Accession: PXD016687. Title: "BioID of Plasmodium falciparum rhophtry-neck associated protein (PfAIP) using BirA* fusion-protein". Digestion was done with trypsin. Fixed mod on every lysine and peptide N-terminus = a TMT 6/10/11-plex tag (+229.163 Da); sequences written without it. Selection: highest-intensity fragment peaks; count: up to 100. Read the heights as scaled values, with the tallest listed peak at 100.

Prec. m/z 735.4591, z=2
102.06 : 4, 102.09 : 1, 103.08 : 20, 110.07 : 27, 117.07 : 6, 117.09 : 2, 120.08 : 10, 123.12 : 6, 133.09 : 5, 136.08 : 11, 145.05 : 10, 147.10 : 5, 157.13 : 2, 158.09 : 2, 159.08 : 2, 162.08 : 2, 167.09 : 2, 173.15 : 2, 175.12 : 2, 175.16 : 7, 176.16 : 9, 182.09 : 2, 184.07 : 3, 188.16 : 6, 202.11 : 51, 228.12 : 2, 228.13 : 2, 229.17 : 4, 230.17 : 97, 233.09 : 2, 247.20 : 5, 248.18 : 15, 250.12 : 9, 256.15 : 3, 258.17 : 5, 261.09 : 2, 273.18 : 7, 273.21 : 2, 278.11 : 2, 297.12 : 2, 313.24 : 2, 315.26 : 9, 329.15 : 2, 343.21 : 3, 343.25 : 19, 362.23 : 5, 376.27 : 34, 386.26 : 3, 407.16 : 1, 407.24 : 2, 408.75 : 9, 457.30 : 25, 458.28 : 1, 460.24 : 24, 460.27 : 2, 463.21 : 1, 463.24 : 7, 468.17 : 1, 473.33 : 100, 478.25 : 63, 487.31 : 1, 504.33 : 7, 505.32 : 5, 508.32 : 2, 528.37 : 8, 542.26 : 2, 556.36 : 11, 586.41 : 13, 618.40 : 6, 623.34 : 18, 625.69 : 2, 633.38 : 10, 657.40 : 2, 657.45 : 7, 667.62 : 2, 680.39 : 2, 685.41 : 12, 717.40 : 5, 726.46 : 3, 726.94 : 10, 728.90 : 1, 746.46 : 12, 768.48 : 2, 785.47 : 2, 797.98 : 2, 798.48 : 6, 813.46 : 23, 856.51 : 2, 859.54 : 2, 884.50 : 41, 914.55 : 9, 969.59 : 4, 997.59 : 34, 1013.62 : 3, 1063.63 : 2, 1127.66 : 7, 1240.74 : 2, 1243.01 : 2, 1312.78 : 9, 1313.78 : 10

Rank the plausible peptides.
LNVEQALPK (99%)

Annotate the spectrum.
473.33: y2, 230.17: whole tag, 884.50: b6, 997.59: b7, 376.27: y1, 457.30: b2, 813.46: b5, 343.25: b1, 586.41: y3, 685.41: b4, 556.36: b3, 726.94: prec-NH3++, 315.26: a1, 914.55: y6, 528.37: a3, 657.45: y4, 1127.66: y8, 102.06: E immonium, 969.59: a7, 1013.62: y7, 726.46: prec-H2O++, 856.51: a6, 329.15: int EQA, 768.48: y5-NH3, 785.47: a5

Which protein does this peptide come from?
Copper transport protein (PF3D7_1439000, Q8IL79), residues 138 to 146.

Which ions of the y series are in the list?
y1, y2, y3, y4, y6, y7 and y8.

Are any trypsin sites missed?
Zero.

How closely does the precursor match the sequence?
Expected m/z 735.4582; deviation +1.2 ppm.